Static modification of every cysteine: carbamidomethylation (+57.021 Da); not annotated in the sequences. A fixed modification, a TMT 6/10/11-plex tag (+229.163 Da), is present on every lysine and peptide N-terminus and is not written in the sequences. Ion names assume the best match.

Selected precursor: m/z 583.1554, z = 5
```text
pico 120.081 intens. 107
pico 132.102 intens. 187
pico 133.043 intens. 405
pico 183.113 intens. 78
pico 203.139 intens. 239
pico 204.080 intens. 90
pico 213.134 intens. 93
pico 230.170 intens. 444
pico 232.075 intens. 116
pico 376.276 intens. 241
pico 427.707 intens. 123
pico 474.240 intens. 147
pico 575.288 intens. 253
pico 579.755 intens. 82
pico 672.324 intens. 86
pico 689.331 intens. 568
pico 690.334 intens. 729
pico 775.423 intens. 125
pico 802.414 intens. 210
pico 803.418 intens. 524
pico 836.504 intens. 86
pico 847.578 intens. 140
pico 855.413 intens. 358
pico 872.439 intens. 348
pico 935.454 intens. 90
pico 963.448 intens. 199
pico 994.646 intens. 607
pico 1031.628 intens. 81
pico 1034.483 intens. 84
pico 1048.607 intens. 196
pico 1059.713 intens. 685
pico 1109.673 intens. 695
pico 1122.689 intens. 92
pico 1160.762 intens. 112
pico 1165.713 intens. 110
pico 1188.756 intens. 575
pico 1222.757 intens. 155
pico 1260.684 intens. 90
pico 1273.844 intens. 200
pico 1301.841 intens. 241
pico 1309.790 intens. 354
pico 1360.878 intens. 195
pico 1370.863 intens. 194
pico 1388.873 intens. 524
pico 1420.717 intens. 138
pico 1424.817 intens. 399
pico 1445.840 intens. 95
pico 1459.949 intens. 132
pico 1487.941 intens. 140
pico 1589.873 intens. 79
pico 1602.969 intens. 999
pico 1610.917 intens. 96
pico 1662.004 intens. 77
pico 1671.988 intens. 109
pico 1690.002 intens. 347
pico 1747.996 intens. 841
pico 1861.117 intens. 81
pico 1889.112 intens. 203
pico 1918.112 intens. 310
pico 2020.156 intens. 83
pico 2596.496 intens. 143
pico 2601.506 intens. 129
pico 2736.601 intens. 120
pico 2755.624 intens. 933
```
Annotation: {"376.276": "y1", "847.578": "y3", "994.646": "y4", "1109.673": "y5", "1222.757": "y6", "1309.790": "y7", "1424.817": "y8", "1610.917": "y10", "1059.713": "b3", "1188.756": "b4", "1301.841": "b5", "1388.873": "b6", "1487.941": "b7", "1602.969": "b8", "1690.002": "b9", "1918.112": "b11", "1370.863": "b6-H2O", "1671.988": "b9-H2O", "836.504": "b9-H2O 2+", "1160.762": "a4", "1273.844": "a5", "1360.878": "a6", "1459.949": "a7", "1662.004": "a9", "579.755": "precursor-NH3 5+", "120.081": "immonium F", "230.170": "whole tag"}
ID: KKDEISVDSLDFNKK
Match confidence: high
Modifications: only the fixed ones
Formula: C117[13C]20H228N25[15N]5O37
Monoisotopic mass: 2910.7404 Da
Mass error: +0.1 ppm
Bond coverage: 11 of 14
Protein: Serine/threonine-protein phosphatase 2A 55 kDa regulatory subunit B alpha isoform (PPP2R2A, P63151)
Location: 404-418
Protein's organism: Homo sapiens

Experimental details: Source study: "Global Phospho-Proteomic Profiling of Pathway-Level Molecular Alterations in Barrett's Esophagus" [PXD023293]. Biological source: Homo sapiens. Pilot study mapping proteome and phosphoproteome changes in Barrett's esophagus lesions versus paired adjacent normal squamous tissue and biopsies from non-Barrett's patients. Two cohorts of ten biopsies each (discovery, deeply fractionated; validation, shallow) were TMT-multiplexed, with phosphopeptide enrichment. Sample details: material: esophageal biopsy; multiplexed: Barrett's esophagus, paired adjacent normal and non-Barrett's control biopsies. Protease: trypsin. Instrument for these spectra: Q Exactive HF-X. The peak lists were processed by MaxQuant, which moves fragments of known charge to their 1+ m/z.